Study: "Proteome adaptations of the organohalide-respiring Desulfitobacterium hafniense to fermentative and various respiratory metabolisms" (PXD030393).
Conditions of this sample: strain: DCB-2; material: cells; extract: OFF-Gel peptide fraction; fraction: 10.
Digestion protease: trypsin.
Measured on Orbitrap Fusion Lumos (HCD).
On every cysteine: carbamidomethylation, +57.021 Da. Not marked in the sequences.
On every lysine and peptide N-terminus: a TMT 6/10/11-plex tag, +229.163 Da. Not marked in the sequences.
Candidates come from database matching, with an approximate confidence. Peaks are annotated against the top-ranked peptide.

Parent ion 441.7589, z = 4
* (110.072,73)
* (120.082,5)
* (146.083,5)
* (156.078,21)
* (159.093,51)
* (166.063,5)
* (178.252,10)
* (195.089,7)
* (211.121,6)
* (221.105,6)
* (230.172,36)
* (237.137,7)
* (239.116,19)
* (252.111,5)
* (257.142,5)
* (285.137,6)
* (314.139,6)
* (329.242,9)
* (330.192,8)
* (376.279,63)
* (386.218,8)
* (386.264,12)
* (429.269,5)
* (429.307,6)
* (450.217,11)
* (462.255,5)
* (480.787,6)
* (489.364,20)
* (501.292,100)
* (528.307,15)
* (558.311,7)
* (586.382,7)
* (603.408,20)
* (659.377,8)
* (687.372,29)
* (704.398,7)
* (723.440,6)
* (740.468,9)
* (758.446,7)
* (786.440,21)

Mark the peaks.
376.279  y1
489.364  y2
603.408  y3
740.468  y4
329.242  b1
386.264  b2
501.292  b3
687.372  b4
786.440  b5
462.255  b6(2+)
586.382  y3-NH3
723.440  y4-NH3
480.787  y6-H2O(2+)
659.377  a4
758.446  a5
211.121  internal HT-CO
221.105  internal HT-H2O
237.137  internal VH
239.116  internal HT
252.111  internal HN
110.072  imm. H
159.093  imm. W
230.172  whole tag

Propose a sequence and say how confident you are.
VGDWVHTHNLK
Assignment confidence: 0.99